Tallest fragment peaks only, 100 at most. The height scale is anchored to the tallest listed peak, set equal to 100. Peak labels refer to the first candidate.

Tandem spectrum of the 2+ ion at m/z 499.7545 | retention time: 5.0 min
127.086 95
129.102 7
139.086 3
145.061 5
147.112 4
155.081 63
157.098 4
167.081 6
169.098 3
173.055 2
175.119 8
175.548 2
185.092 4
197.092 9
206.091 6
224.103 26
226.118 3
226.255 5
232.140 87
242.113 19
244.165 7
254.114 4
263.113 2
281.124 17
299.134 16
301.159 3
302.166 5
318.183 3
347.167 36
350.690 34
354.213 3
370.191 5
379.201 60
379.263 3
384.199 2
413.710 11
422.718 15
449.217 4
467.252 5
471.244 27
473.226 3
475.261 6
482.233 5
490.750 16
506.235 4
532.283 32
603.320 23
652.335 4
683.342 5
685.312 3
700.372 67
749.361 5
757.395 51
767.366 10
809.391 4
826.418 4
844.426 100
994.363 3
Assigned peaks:
* 175.119 = y1
* 232.140 = y2
* 347.167 = y3
* 475.261 = y4
* 532.283 = y5
* 603.320 = y6
* 302.166 = y6++
* 700.372 = y7
* 350.690 = y7++
* 757.395 = y8
* 379.201 = y8++
* 844.426 = y9
* 422.718 = y9++
* 471.244 = y10++
* 155.081 = b2
* 242.113 = b3
* 299.134 = b4
* 652.335 = b8
* 767.366 = b9
* 683.342 = y7-NH3
* 826.418 = y9-H2O
* 413.710 = y9-H2O++
* 224.103 = b3-H2O
* 281.124 = b4-H2O
* 449.217 = b6-H2O
* 506.235 = b7-H2O
* 749.361 = b9-H2O
* 127.086 = a2
* 490.750 = precursor-H2O++
* 145.061 = int. SG
* 157.098 = int. PS-CO
* 167.081 = int. PS-H2O
* 169.098 = int. PA
* 173.055 = int. DG
* 185.092 = int. PS
* 226.118 = int. GPA
* 354.213 = int. PAGK
Top hit: GPSGPAGKDGR
Estimated confidence: 99%
Modifications: none; Elemental formula: C40H67N15O15; Calculated monoisotopic mass: 997.4941 Da; Intensity explained: 91%; Protein match: Collagen alpha-2(I) chain (COL1A2, P08123); Precursor neutral mass: 997.494 Da; Termini: one end was not made by the enzyme; Order not shown by the fragments: none

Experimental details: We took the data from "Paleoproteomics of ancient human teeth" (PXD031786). In terms of species, the sample is from Homo sapiens. Recorded for this sample: material: ancient tooth. For digestion, trypsin was used. Instrument of acquisition: Orbitrap Exploris 480.